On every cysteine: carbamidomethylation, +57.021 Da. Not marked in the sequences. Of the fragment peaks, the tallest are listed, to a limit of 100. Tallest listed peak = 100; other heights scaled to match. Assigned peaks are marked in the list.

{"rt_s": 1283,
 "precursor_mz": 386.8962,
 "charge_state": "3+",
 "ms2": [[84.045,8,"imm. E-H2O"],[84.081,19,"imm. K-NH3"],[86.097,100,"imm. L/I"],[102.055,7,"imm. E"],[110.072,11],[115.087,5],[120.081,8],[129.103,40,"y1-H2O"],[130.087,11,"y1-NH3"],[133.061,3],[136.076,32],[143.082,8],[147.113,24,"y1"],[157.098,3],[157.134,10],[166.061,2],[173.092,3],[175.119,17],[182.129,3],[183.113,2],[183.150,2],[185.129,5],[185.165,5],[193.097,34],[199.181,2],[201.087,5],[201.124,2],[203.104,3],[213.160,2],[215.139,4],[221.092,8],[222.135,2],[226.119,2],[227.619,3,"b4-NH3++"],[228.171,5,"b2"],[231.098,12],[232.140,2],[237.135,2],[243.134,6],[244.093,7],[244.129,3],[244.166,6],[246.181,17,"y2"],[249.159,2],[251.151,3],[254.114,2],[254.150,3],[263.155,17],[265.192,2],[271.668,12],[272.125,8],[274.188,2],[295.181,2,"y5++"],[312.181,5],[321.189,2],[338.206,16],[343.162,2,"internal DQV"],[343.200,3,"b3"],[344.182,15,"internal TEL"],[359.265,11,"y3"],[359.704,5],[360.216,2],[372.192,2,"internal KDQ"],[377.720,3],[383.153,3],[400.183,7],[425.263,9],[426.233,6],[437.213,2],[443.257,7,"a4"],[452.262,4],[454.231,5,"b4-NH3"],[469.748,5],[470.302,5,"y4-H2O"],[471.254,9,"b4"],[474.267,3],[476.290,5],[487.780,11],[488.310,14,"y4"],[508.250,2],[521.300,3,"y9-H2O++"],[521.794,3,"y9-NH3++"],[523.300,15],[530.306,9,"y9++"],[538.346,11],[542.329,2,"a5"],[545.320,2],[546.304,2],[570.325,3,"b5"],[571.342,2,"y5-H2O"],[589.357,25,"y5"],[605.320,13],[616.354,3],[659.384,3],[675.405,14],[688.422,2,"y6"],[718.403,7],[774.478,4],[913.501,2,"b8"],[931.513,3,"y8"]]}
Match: VKDQVTELVK - 0.99
Modified residues: none
Molecular formula: C51H91N13O17
Monoisotopic mass: 1157.6656 Da
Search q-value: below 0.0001
Measured neutral mass: 1157.667 Da
Order not shown by the fragments: none

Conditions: Biological source: Photorhabdus laumondii. Peptides were produced with trypsin as the protease. Recorded on Q Exactive.